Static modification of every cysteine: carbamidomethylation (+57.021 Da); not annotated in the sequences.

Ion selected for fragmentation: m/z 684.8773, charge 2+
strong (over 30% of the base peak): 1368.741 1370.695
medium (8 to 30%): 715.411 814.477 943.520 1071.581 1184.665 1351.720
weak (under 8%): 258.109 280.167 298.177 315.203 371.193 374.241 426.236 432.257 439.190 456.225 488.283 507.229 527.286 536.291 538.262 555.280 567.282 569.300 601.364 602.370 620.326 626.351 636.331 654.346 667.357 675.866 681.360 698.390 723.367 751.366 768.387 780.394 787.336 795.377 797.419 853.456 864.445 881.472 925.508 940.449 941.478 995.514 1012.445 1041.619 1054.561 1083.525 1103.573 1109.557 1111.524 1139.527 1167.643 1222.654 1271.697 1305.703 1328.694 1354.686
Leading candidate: PSLQEVNLNNIK
Conf.: 0.99
Alternatives: nothing close
Calculated monoisotopic mass: 1367.7409 Da
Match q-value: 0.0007
From protein: Tropomodulin-2 (Tmod2, Q9JKK7)
Observed mass: 1367.740 Da
Peptide ends: one end was not made by the enzyme
Identified fragments: 374.241: y3 +NIK, 488.283: y4 +N, 601.364: y5 +L, 715.411: y6 +N, 814.477: y7 +V, 943.520: y8 +E, 1071.581: y9 +Q, 536.291: y9(2+), 1184.665: y10 +L, 1271.697: y11 +S, 298.177: b3 +PSL, 426.236: b4 +Q, 555.280: b5 +E, 654.346: b6 +V, 768.387: b7 +N, 881.472: b8 +L, 995.514: b9 +N, 1109.557: b10 +N, 1222.654: b11 +I, 698.390: y6-NH3, 925.508: y8-H2O, 1054.561: y9-NH3, 527.286: y9-H2O(2+), 1167.643: y10-NH3, 280.167: b3-H2O, 636.331: b6-H2O, 751.366: b7-NH3, 864.445: b8-NH3, 626.351: a6, 675.866: parent-H2O(2+), 1368.741: parent, 371.193: LQE internal

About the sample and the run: Taxonomy: Mus musculus. Proteolytic enzyme: trypsin. Acquired on timsTOF Pro.